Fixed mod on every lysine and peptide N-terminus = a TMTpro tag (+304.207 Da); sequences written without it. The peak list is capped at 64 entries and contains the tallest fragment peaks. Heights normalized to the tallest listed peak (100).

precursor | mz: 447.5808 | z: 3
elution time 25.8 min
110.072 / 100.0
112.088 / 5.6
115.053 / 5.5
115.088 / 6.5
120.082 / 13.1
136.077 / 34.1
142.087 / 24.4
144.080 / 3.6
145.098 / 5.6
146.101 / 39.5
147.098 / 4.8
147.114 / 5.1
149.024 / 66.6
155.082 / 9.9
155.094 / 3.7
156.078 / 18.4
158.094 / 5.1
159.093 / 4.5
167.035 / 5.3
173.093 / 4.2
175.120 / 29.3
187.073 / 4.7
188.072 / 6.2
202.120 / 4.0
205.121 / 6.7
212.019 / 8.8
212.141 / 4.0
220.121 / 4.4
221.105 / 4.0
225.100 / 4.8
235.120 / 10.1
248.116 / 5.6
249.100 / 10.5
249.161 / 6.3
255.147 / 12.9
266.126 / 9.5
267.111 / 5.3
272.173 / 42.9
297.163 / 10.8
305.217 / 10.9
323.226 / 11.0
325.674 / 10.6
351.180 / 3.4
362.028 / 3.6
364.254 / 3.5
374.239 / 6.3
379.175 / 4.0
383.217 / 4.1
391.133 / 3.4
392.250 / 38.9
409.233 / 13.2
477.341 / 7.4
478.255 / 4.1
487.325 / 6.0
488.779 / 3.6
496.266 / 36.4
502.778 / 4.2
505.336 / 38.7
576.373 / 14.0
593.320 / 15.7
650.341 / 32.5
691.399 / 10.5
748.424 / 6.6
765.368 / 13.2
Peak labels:
- 175.120: y1 +R
- 272.173: y2 +P
- 409.233: y3 +H
- 205.121: y3++
- 496.266: y4 +S
- 593.320: y5 +P
- 297.163: y5++
- 650.341: y6 +G
- 325.674: y6++
- 765.368: y7 +N(deam)
- 392.250: b1 +S
- 505.336: b2 +L
- 576.373: b3 +A
- 691.399: b4 +N(deam)
- 748.424: b5 +G
- 158.094: y1-NH3
- 255.147: y2-NH3
- 478.255: y4-H2O
- 487.325: b2-H2O
- 364.254: a1
- 477.341: a2
- 155.082: internal GP
- 187.073: internal AN(deam)
- 225.100: internal SH
- 235.120: internal HP
- 379.175: internal GPSH
- 110.072: imm H
- 112.088: imm R-NH3
- 305.217: intact tag
Call: SLAN(deam)GPSHPR
Estimated probability: 99%
Other possibilities: -
Precursor error: +2.7 ppm; Matched intensity: 59%; Species: Mus musculus; Order not shown by the fragments: none

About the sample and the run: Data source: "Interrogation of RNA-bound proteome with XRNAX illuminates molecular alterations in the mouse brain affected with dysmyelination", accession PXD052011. Sample: Mus musculus. Experimental condition: material: whole brain. The proteins underwent trypsin digestion. Run on Q Exactive HF-X, fragmented with HCD.